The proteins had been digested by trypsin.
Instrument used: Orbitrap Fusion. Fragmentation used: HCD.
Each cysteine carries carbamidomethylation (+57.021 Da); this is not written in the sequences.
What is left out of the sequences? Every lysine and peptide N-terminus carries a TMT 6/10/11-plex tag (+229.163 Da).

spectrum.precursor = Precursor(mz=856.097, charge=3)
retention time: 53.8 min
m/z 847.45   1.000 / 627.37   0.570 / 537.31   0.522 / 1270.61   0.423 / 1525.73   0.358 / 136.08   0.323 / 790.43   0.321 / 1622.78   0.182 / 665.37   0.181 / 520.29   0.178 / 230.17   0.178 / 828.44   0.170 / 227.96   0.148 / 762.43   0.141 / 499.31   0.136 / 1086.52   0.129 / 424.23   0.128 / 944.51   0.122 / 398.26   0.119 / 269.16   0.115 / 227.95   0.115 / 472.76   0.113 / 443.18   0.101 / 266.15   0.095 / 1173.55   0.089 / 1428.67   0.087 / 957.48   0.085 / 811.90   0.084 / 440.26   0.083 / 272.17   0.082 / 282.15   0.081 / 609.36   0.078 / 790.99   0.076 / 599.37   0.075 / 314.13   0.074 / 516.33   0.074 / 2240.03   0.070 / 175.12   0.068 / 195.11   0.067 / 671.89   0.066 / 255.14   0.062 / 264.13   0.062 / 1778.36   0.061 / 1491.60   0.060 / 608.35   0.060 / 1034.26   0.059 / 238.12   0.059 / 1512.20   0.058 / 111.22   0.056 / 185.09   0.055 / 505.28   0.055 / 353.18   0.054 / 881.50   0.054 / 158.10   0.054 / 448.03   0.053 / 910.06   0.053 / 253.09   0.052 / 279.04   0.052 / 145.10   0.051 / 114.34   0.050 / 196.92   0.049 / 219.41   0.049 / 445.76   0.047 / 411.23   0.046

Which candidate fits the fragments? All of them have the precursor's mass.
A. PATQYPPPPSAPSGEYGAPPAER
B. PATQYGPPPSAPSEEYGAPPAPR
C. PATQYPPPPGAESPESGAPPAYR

B fits best. Series b and y, matched ions: 6 for A, 22 for B and 6 for C.

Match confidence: 99%
Peak assignments: imm. Y = 136.08; y1+ = 175.12; internal PS = 185.09; internal PP = 195.11; cleaved tag = 230.17; y2-NH3+ = 255.14; internal PPS-H2O = 264.13; internal APP = 266.15; y5++ = 269.16; y2+ = 272.17; internal PPS = 282.15; internal PSE = 314.13; internal PPSA = 353.18; b2+ = 398.26; y4+ = 440.26; internal PSEE = 443.18; b3+ = 499.31; y5-NH3+ = 520.29; y5+ = 537.31; a4+ = 599.37; y6+ = 608.35; b4-H2O+ = 609.36; b4+ = 627.37; y7+ = 665.37; a5+ = 762.43; b5+ = 790.43; y16++ = 811.90; y8+ = 828.44; b6+ = 847.45; b7+ = 944.51; y9+ = 957.48; y10+ = 1086.52; y11+ = 1173.55; y12+ = 1270.61; y14+ = 1428.67; y15+ = 1525.73; y16+ = 1622.78